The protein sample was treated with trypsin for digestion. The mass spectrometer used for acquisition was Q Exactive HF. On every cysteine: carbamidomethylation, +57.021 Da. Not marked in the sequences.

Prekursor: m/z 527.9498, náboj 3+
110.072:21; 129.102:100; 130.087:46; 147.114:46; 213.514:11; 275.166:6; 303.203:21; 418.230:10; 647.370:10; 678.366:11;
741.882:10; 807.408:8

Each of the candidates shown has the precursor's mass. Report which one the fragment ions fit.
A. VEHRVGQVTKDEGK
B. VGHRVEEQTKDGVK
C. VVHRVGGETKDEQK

VGHRVEEQTKDGVK, listed as B. Number of matched b and y ions: 3 for A, 8 for B and 3 for C.

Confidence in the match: 0.99
Ions assigned: 129.102 a2+, 147.114 y1+, 130.087 y1-NH3+, 303.203 y3+, 110.072 imm. H, 678.366 b6+, 647.370 y6+, 418.230 y4+, 741.882 y13++, 807.408 b7+, 275.166 b5++